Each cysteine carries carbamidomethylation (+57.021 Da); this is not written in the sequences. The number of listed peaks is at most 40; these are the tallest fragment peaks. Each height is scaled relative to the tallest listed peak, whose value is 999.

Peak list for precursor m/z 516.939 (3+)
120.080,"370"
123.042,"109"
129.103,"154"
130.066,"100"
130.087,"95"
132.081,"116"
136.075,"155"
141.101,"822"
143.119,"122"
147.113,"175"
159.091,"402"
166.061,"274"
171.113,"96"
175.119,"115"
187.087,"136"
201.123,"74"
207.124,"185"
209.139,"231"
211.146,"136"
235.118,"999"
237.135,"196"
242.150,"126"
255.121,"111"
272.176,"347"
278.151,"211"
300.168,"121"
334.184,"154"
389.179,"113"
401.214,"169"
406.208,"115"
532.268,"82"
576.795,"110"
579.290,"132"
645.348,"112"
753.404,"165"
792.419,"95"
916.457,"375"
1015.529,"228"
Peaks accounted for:
y1 +K: 147.11
y2 +M: 278.15
y3 +Q: 406.21
y6 +SFL: 753.40
y7 +Y: 916.46
y8 +V: 1015.53
y9^2 +H: 576.80
b2 +IW: 300.17
y1-H2O: 129.10
y1-NH3: 130.09
y3-NH3: 389.18
a2: 272.18
int PHV: 334.18
immonium F: 120.08
immonium Y: 136.08
immonium W: 159.09
Sequence: IWPHVYSFLQMK (prob. 0.99)
Theoretical neutral mass: 1547.7959 Da | Backbone bonds with an ion: 8 of 11 | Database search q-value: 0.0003

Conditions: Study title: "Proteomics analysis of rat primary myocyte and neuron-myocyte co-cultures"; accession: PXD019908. The sample originates from Rattus norvegicus. Conditions of this sample: material: neonatal cardiomyocyte and sympathetic neuron co-culture cells; treatment: co-culture with sympathetic stellate neurons. Digestion: trypsin. Instrument of acquisition: Q Exactive.